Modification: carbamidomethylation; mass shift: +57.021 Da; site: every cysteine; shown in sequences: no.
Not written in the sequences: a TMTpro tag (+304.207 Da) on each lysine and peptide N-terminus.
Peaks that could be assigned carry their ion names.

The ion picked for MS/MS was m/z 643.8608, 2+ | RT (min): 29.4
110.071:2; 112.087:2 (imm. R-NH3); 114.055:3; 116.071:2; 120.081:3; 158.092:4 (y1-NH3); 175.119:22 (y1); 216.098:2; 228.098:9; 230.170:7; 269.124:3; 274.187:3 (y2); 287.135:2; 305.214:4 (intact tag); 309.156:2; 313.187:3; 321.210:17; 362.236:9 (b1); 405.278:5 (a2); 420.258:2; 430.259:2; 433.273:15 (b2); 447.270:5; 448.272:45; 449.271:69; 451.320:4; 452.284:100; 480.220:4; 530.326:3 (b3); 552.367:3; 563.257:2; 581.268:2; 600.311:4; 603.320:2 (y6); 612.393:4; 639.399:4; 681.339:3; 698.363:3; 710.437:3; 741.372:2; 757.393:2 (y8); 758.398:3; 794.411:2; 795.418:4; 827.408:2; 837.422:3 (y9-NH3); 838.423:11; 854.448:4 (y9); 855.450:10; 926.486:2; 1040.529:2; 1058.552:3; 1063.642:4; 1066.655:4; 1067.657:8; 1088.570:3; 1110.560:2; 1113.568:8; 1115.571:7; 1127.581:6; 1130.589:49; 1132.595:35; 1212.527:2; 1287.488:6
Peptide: GAPPGGGNTVR [0.90]
Precursor mass error: +0.6 ppm
Matched intensity: 14%
Bond coverage: 6 of 10
Protein: Growth/differentiation factor 10 (Gdf10, P97737)
Protein positions: 86-96
Taxon: Mus musculus
Measured neutral mass: 1285.707 Da
Residues the ladder does not order: P4-G5, G6-T9

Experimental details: Sample from Mus musculus. Proteins were digested with trypsin. MS/MS acquired on Orbitrap Fusion Lumos.